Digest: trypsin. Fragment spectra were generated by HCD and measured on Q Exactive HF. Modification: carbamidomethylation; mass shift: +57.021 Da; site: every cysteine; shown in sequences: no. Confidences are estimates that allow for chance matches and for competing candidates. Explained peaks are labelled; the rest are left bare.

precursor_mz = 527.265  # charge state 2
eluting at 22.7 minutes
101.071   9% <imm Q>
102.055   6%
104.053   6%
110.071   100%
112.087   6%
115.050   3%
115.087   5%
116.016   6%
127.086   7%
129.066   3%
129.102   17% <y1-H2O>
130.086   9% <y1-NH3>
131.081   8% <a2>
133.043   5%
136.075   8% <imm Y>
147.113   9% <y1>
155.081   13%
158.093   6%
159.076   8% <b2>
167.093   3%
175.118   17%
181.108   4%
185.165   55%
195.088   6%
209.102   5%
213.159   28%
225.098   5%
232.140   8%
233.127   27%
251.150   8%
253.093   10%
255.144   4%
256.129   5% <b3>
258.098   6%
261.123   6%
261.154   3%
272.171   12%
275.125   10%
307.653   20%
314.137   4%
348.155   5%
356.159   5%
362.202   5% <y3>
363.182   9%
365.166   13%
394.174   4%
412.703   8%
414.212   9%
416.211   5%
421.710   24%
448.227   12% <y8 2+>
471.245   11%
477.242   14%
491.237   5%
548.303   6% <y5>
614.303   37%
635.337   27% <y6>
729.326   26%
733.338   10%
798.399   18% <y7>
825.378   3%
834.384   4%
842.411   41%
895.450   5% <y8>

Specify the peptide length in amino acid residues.
Residues: 10.

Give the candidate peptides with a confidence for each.
TGPYSVSSQK
How sure: 99%